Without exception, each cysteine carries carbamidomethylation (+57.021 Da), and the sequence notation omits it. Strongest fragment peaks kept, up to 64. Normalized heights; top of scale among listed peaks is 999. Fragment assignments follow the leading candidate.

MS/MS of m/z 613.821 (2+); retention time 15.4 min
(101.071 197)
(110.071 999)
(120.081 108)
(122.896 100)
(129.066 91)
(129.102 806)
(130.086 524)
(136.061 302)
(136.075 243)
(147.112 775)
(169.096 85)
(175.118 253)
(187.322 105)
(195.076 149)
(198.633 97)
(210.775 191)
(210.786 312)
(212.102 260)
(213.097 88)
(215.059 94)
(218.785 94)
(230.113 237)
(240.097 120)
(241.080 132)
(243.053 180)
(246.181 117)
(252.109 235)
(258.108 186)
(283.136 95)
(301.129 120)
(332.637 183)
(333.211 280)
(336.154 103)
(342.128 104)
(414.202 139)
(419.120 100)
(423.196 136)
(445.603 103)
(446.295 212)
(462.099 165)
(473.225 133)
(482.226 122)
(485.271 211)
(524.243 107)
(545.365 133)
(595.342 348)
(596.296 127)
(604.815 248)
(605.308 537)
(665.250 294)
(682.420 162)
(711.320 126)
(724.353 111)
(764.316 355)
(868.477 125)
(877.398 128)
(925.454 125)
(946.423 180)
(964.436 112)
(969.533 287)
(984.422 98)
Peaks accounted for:
mz,ion
147.112,y1 +K
246.181,y2 +V
333.211,y3 +S
446.295,y4 +I
545.365,y5 +V
682.420,y6 +H
868.477,y8 +GE
969.533,y9 +T
485.271,y9 2+
258.108,b2 +QE
129.102,y1-H2O
130.086,y1-NH3
240.097,b2-H2O
241.080,b2-NH3
342.128,b3-NH3
665.250,b6-NH3
332.637,b6-H2O 2+
764.316,b7-NH3
877.398,b8-NH3
964.436,b9-NH3
482.226,b9-H2O 2+
101.071,a1
230.113,a2
604.815,prec-H2O 2+
605.308,prec-NH3 2+
423.196,internal GEHV
110.071,imm H
Possible peptides:
1. QETGEHVISVK | 99%
Modified residues: none
Backbone bonds with an ion: 8 of 10
Protein match: Filamin-A-like (LOC116305872, A0A6P8IWE9)
Protein positions: 2214-2224
Neutral mass: 1225.627 Da

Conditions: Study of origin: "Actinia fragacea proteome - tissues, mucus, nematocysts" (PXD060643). The material is from Actinia fragacea. Conditions of this sample: extract: SDT buffer protein extract, trypsin digest. The protease here was trypsin. Recorded with HCD fragmentation (instrument: Q Exactive HF).